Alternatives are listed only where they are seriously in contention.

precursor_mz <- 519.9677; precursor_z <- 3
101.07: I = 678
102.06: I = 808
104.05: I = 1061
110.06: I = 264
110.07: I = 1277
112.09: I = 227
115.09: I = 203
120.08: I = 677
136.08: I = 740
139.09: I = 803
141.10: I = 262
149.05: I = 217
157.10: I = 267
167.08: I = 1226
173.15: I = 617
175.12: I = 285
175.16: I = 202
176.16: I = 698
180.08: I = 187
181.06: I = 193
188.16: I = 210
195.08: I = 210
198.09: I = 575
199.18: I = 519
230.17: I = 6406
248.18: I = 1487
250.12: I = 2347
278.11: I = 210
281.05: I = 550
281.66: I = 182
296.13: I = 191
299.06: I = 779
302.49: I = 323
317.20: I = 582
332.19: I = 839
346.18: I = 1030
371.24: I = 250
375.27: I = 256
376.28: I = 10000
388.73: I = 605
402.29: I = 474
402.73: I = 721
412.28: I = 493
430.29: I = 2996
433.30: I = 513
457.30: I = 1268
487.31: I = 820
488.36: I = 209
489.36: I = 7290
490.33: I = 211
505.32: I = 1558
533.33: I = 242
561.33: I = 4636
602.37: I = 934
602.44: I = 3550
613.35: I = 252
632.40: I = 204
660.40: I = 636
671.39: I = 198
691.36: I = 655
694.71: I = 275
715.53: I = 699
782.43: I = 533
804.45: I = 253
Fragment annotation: 281.66 y3^2 +GEK(+229.16); 691.36 y4 +E; 346.18 y4^2; 804.45 y5 +I; 402.73 y5^2
Peptide call: (+229.16)-S(+79.97)K(+229.16)IEGEK(+229.16)
Confidence in the match: confident
Next best: none
Mods: a TMT 6/10/11-plex tag on the N-terminus, phosphorylation on S1, a TMT 6/10/11-plex tag on K2 and a TMT 6/10/11-plex tag on K7 | Calculated mass: 1556.8784 Da | Matched intensity: 4% | Species: Homo sapiens | Measured neutral mass: 1556.881 Da

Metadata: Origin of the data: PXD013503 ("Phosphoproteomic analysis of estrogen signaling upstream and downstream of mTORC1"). Taxon: Homo sapiens. The sample: strain: MCF-7; material: cells; mixed conditions: estrogen; estrogen plus rapamycin. Instrument | Q Exactive.